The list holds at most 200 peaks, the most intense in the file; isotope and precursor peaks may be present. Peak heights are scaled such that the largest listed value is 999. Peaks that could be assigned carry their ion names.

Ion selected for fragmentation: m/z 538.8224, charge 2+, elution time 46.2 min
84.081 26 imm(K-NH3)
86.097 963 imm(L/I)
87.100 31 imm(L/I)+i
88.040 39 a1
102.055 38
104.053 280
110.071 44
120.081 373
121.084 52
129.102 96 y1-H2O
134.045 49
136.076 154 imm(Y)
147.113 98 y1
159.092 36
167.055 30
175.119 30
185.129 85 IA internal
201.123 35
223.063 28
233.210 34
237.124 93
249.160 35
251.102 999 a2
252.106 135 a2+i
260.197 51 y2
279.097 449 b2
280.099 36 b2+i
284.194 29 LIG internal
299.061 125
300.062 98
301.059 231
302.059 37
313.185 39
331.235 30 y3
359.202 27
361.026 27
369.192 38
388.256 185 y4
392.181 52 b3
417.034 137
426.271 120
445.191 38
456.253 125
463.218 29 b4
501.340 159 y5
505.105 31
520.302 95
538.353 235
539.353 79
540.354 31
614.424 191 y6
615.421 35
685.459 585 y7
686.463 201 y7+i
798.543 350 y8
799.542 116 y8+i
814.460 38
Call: DYIALIGAIK
Reliability: very high, 99%
Mods: none; Chemical formula: C51H85N11O14; Precursor mass error: +2.3 ppm; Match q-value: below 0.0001; Protein: PX domain-containing protein (NEZAVI_LOCUS3861, A0A9P0H3R9); Residues: 356-365; Organism: Nezara viridula; Neutral mass: 1075.630 Da; Residues the ladder does not order: D1-Y2

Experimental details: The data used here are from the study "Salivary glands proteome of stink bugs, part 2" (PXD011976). Sample: Nezara viridula. The proteins underwent trypsin digestion. Source instrument: Q Exactive Plus.